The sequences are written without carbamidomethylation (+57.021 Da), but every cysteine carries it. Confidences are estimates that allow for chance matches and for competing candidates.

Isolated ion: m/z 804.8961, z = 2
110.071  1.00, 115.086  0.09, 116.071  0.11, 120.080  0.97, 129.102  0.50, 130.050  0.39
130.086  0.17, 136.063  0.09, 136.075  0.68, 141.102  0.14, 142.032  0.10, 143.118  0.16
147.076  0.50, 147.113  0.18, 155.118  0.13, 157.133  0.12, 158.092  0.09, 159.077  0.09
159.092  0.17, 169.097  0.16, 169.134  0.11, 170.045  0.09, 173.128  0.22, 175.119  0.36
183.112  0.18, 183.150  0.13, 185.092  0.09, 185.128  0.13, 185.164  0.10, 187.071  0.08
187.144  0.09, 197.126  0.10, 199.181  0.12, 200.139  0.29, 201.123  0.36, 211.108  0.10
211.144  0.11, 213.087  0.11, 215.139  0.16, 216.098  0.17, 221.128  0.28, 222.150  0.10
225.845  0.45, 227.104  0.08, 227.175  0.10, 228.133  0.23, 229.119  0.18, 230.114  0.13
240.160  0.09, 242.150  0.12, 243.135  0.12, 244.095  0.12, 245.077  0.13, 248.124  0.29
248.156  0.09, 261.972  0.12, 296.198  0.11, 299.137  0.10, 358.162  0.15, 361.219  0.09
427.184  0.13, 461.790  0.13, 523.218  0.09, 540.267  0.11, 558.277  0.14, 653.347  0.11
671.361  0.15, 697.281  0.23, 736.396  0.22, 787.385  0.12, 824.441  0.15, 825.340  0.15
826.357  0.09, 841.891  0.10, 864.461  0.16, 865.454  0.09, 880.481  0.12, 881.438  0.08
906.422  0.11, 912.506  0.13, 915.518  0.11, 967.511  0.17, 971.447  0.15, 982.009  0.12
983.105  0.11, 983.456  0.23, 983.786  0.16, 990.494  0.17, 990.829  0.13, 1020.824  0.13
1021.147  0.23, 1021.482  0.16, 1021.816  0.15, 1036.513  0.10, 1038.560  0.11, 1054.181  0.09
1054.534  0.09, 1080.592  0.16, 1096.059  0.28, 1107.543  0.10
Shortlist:
1. ISIEDLLQSSMGSTQ (90%)
Mods: none
Chemical formula: C66H113N17O27S
Calculated monoisotopic mass: 1607.7713 Da
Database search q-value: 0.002
Organism: Homo sapiens
Residues the ladder does not order: I1-S2, I3-D5, M11-S13
What each peak is: 147.08 (y1); 248.12 (y2); 523.22 (y5); 697.28 (y7); 825.34 (y8); 201.12 (b2); 558.28 (b5); 671.36 (b6); 912.51 (b8); 130.05 (y1-NH3); 230.11 (y2-H2O); 183.11 (b2-H2O); 296.20 (b3-H2O); 540.27 (b5-H2O); 653.35 (b6-H2O); 173.13 (a2)

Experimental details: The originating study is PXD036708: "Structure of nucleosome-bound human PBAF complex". Sample source (organism): Homo sapiens. PBAF (expressed in Expi293F cells) mixed 1:1 with acetylated nucleosome plus ADP-BeF3, cross-linked with DSS, acetone precipitated, reduced, alkylated, trypsin digested, C18 desalted; EASY-nLC, Q Exactive DDA, pLink2 analysis. The sample: strain: Expi293F; material: purified recombinant PBAF complex bound to acetylated nucleosome; treatment: DSS cross-linking with ADP-BeF3. Digest: trypsin. The measurements used Q Exactive as the mass spectrometer and HCD for fragmentation.